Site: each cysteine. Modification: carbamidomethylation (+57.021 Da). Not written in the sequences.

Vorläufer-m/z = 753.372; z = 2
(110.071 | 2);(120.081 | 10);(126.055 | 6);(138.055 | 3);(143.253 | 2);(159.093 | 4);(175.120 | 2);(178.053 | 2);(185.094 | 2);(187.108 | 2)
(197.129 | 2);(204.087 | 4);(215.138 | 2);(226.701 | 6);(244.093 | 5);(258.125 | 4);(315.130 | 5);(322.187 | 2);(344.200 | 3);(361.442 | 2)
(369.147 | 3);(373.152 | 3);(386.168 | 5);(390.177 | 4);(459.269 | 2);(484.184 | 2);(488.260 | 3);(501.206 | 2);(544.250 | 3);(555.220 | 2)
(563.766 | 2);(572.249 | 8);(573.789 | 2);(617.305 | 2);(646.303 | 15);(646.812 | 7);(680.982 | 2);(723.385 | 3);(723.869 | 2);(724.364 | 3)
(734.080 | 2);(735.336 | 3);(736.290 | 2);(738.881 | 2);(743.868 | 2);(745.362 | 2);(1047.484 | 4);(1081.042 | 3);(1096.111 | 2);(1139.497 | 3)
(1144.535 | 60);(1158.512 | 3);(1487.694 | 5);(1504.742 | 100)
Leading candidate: ITFPSSQQEAQNR
Conf.: 0.99
Could also be: nothing close
Monoisotopic mass: 1504.7270 Da
Intensity explained: 34%
Cleavages seen: 7 of 12
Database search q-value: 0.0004
Organism: Homo sapiens
Precursor neutral mass: 1504.729 Da
Residues whose order the peaks leave open: I1-T2, S5-Q7, A10-N12
Peak identities: 120.081 imm(F) | 175.120 y(1) | 197.129 b(2)-18 | 215.138 b(2) | 344.200 b(3)-18 | 386.168 int(QQE) | 459.269 b(4) | 488.260 y(4) | 563.766 y(10)-18^2 | 617.305 y(5) | 646.303 y(11)^2 | 745.362 y(6) | 1047.484 y(9) | 1144.535 y(10)

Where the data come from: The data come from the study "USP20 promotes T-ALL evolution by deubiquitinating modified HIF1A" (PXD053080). Sampled organism(s): Homo sapiens. Experimental condition: material: cell lysate immunoprecipitate; genotype: USP20-Flag overexpression; treatment: control IgG pull-down. Digest: trypsin. Instrument = Orbitrap Exploris 480. Fragment peaks have been charge-reduced to 1+ wherever their charge could be determined.